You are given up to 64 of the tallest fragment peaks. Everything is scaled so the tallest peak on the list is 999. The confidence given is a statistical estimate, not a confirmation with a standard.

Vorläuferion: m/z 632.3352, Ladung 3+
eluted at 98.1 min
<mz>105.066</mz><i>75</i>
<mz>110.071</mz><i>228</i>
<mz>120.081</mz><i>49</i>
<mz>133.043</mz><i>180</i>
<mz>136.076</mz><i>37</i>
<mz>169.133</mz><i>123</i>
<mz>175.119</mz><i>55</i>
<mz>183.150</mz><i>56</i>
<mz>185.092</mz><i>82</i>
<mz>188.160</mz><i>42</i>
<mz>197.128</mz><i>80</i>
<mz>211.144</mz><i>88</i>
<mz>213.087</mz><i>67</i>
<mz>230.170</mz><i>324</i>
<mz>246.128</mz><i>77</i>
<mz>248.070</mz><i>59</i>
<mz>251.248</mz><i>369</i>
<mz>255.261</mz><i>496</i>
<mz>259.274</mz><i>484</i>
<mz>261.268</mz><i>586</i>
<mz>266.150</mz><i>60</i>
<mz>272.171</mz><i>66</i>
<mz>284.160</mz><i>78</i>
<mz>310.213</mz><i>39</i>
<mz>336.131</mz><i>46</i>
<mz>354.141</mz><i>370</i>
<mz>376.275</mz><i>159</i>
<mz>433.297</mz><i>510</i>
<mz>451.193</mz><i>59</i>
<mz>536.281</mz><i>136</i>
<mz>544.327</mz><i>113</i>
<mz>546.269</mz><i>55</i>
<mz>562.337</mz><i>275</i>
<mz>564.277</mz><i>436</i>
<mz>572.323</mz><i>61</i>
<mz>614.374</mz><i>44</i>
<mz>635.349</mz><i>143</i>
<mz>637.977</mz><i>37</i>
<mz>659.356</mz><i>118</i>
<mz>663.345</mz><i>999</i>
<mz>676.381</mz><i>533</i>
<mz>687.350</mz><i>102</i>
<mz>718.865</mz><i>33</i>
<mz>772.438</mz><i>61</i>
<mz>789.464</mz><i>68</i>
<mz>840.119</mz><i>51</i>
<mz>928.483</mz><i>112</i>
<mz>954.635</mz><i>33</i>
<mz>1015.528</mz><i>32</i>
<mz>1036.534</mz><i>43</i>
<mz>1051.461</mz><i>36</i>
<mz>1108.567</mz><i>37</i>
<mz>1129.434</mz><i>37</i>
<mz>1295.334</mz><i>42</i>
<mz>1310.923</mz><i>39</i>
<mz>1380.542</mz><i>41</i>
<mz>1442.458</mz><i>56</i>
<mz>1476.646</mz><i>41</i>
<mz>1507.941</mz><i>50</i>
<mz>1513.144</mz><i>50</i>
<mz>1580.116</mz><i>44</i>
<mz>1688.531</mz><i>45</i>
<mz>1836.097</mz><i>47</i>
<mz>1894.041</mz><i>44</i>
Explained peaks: 376.275 = y1 +K[+229.1629], 433.297 = y2 +G, 562.337 = y3 +E, 676.381 = y4 +N, 789.464 = y5 +L, 1036.534 = y7 +SC[+57.0215], 354.141 = b3 +TDH, 451.193 = b4 +P, 564.277 = b5 +L, 663.345 = b6 +V, 544.327 = y3-18, 659.356 = y4-17, 772.438 = y5-17, 336.131 = b3-18, 546.269 = b5-18, 928.483 = b9-18, 536.281 = a5, 635.349 = a6, 169.133 = internal VP-28, 183.150 = internal PL-28, 197.128 = internal VP, 211.144 = internal PL, 248.070 = internal SC[+57.0215], 266.150 = internal PVS-18, 284.160 = internal PVS, 310.213 = internal PLV, 110.071 = immonium H, 133.043 = immonium C(cam), 230.170 = cleaved tag
Candidate: TDHPLVPVSC[+57.0215]LNEGK[+229.1629]
Reliability: very high, 99%
Also possible: none
Formula: C79[13C]4H136N21[15N]O26S
Calculated monoisotopic mass: 1893.9821 Da
Share of listed intensity explained: 61%
Bonds covered: 10 of 14
Species: Mytilus galloprovincialis
Order taken from the database: T1-H3, P7-V8, S9-C10

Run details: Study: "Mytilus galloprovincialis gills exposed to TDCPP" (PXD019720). Sampled organism(s): Mytilus galloprovincialis. Experimental condition: run type: fraction series; material: gills; mixed conditions: control, solvent control (acetone) and TDCPP 10 µg/L at 7 and 28 days; extract: high pH reversed-phase peptide fraction; fraction: fraction 3. Proteins were digested with trypsin. Acquisition was done on LTQ Orbitrap Elite.